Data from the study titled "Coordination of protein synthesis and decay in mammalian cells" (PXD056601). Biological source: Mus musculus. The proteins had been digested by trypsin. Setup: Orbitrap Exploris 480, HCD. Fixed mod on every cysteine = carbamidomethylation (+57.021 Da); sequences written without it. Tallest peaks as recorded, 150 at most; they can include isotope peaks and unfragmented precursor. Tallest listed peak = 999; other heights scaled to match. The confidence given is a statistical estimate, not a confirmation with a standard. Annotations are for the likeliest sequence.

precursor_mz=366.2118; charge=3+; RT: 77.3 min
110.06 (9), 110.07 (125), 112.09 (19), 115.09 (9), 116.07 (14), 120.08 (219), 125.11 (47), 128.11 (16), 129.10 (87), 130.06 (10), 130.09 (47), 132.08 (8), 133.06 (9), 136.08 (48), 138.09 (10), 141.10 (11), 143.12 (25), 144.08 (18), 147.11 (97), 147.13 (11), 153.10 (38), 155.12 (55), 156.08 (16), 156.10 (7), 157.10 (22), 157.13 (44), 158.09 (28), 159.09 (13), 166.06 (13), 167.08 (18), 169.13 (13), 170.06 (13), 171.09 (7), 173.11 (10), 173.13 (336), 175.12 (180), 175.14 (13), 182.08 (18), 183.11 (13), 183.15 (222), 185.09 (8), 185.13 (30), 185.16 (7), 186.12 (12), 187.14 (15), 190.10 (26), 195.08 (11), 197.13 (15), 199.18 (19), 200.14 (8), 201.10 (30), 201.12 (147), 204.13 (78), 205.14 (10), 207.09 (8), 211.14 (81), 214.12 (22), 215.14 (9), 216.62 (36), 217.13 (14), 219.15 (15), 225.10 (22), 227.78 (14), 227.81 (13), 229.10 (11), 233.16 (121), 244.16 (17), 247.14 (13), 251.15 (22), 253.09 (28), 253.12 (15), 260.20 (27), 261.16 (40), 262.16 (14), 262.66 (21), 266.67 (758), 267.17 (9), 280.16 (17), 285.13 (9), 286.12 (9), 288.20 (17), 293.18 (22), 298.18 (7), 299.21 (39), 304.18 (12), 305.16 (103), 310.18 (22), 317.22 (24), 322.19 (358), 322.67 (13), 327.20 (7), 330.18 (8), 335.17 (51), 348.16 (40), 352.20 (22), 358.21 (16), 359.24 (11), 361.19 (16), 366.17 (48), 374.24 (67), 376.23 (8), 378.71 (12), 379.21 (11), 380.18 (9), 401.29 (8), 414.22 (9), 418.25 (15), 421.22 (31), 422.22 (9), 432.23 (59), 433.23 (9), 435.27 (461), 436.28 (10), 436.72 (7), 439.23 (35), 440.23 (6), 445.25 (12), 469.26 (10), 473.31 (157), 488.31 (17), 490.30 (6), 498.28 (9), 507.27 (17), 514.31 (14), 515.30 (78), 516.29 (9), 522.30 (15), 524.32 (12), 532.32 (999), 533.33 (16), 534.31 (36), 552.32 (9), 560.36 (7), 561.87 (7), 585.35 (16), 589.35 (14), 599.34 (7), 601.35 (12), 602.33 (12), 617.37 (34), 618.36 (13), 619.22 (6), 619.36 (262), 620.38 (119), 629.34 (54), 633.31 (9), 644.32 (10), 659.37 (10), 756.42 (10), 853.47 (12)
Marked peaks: y1 (147.11), y2 (204.13), y3 (335.17), y4 (432.23), y4 2+ (216.62), y9 2+ (498.28), b2 (215.14), b3 (352.20), b4 (439.23), b5 (552.32), y1-H2O (129.10), y1-NH3 (130.09), y2-H2O (186.12), y4-H2O (414.22), b2-H2O (197.13), b4-H2O (421.22), b5-H2O (534.31), a2 (187.14), a5 (524.32), immonium H (110.07), y2 isotope (205.14), b4-H2O isotope (422.22), y4 isotope (433.23), b4 isotope (440.23)
Sequences that fit:
1. TIHSLIPMGK, 0.90
PTMs: none | Error: +2.3 ppm | Explained intensity: 11% | Cleavages seen: 9 of 9 | Protein: Lipopolysaccharide-responsive and beige-like anchor protein (Lrba, Q9ESE1) | Protein positions: 1473-1482 | Neutral mass: 1095.614 Da | Residues whose order the peaks leave open: none